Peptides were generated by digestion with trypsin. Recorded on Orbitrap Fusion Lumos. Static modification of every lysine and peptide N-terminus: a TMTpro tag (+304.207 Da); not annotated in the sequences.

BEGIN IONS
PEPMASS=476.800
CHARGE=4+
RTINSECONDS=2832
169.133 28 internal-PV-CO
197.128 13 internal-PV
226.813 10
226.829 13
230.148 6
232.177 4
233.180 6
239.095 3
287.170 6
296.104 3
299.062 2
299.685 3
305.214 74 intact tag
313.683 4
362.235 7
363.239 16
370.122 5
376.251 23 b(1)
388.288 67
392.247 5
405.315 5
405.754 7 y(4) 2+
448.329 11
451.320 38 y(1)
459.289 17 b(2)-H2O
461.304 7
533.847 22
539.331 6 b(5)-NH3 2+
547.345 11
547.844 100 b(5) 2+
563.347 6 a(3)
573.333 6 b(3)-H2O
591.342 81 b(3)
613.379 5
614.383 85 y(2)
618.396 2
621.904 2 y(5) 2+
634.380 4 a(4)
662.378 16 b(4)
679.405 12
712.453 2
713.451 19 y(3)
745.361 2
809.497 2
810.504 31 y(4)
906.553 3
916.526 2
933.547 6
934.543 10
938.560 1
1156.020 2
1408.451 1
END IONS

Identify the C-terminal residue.
Lysine, K.

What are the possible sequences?
* ATNAKPVYK	firm, 99%

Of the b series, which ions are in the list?
b1, b3, b4 and b5.

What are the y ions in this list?
y1, y2, y3, y4 and y5.

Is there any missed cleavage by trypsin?
Zero missed sites.

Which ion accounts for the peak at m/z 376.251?
Ion b(1) is the peak at m/z 376.251: the first residue (A), charge 1+.